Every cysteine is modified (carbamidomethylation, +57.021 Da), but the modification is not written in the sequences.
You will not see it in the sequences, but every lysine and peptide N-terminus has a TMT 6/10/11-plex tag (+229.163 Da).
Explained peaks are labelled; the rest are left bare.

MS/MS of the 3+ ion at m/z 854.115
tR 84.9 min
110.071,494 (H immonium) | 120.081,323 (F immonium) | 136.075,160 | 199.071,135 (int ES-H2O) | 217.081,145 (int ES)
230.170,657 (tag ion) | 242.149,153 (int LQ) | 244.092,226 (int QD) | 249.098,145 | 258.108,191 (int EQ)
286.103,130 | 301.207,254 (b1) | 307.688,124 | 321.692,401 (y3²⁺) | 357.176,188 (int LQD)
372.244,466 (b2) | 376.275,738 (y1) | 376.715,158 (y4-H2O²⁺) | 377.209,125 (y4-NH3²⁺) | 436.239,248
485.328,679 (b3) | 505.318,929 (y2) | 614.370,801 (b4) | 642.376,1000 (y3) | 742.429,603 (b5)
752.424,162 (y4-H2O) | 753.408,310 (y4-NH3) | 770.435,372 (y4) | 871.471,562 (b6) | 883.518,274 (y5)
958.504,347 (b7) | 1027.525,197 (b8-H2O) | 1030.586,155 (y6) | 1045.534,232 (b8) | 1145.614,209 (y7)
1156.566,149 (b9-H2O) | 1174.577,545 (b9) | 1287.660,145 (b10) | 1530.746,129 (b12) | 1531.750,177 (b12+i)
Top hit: AAIEQESSELQDFLQHEK
Assignment confidence: very high, 99%
Monoisotopic mass: 2559.3222 Da
Intensity explained: 94%
Backbone bonds with an ion: 17 of 17
Source protein: Cornetto, isoform C (corn, Q8IQ73)
Measured neutral mass: 2559.323 Da
Residues the ladder does not order: none

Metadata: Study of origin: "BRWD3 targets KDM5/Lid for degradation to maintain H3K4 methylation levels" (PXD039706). The analysed material came from Drosophila melanogaster. Recorded for this sample: material: embryos; time: 18-24 h after egg laying; extract: anti-HA immunoprecipitation; mixed conditions: BRWD3-HA IP and Oregon-R control IP, 3 replicates each. Proteins were proteolysed with trypsin. The peptide ions were fragmented by HCD; the mass spectrometer was Orbitrap Fusion.